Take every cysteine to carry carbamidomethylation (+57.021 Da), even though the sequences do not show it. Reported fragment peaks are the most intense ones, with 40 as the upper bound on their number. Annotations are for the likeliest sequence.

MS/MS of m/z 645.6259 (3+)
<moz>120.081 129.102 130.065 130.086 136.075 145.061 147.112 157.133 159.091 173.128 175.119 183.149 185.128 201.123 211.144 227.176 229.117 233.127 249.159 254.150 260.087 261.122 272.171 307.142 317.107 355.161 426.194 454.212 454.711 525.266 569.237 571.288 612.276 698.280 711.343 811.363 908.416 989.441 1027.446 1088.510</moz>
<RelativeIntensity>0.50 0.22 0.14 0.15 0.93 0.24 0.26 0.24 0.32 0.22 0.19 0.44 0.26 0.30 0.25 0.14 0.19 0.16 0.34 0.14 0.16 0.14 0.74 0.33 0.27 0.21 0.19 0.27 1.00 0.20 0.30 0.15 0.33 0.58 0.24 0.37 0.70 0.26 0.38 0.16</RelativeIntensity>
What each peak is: y1 +K at 147.112; y2 +C at 307.142; y3 +F at 454.212; y4 +D at 569.237; y5 +E at 698.280; y6 +L at 811.363; y7 +P at 908.416; y7++ at 454.711; b6 at 612.276; b7 +V at 711.343; b11 at 1027.446; y1-H2O at 129.102; y1-NH3 at 130.086; int(GS) at 145.061; int(PL-CO) at 183.149; int(PL) at 211.144; int(SGD) at 260.087; int(GSGD) at 317.107; int(PGAE) at 355.161; int(PGAEA) at 426.194; int(PGAEAV) at 525.266; immonium F at 120.081; immonium W at 159.091
Suggested sequence: WPGAEAVGSGDPLEDFCK
Match probability: 99%
Mods: only the fixed ones; Theoretical neutral mass: 1933.8516 Da; Matched intensity: 63%; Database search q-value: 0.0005

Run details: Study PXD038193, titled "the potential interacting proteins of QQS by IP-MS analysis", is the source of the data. Origin (species): Arabidopsis thaliana. Conditions of this sample: material: anthers; time: flower stage 12-15; genotype: QQS overexpression (35S:QQS-Flag); extract: anti-FLAG immunoprecipitation. Digestion protease: trypsin. Spectra from LTQ, fragmentation method HCD.